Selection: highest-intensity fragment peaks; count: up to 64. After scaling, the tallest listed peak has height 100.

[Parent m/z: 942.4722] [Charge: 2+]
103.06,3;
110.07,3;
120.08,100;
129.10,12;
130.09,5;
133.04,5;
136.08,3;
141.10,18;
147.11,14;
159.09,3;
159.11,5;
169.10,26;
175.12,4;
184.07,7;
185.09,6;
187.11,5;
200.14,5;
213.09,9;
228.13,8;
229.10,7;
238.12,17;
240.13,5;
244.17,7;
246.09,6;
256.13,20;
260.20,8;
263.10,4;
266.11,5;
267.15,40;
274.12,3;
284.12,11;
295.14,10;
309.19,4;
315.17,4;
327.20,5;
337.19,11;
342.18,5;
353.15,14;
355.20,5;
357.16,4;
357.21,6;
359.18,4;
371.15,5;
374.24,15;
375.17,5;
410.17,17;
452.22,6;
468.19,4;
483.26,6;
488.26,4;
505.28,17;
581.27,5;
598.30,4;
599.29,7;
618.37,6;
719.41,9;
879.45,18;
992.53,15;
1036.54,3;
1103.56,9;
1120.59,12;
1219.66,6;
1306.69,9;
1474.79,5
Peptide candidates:
- FFDPASVQLC[+57.0215]TLMNIK (prob. 0.99)
Modified residues: carbamidomethylation on C10; Chemical formula: C85H134N20O24S2; Share of listed intensity explained: 82%; Bond coverage: 13 of 15; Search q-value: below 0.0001; Protein match: biotin synthase (bio-1, Q7RXK2); Species: Neurospora crassa; Order not shown by the fragments: P4-A5
Ion assignments: 120.08 imm F, 129.10 y1-H2O, 130.09 y1-NH3, 133.04 imm C(cam), 141.10 internal PA-CO, 147.11 y1, 159.11 internal SV-CO, 169.10 internal PA, 185.09 internal DP-CO, 187.11 internal SV, 200.14 internal VQ-CO, 213.09 internal DP, 228.13 internal VQ, 238.12 internal PAS-H2O, 246.09 internal MN, 256.13 internal PAS, 260.20 y2, 263.10 internal FD, 267.15 a2, 274.12 internal LC[+57.0215], 284.12 internal DPA, 295.14 b2, 315.17 internal SVQ, 355.20 internal PASV, 357.16 internal LC[+57.0215]T-H2O, 357.21 y3-NH3, 359.18 internal LMN, 371.15 internal DPAS, 374.24 y3, 375.17 internal LC[+57.0215]T, 410.17 b3, 483.26 internal PASVQ, 488.26 y4-NH3, 505.28 y4, 618.37 y5, 719.41 y6, 879.45 y7, 992.53 y8, 1103.56 y9-NH3, 1120.59 y9, 1219.66 y10, 1306.69 y11, 1474.79 y13

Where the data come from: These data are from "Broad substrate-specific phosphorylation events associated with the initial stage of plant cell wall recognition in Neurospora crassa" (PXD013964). Organism: Neurospora crassa. Experimental condition: strain: FGSC 2489; genotype: wild type; medium: Vogel's salts, pre-grown on 2% sucrose; treatment: cellobiose; dose: 0.5%; time: 2 minute. Protease for the digest: trypsin. For these measurements the instrument was Q Exactive.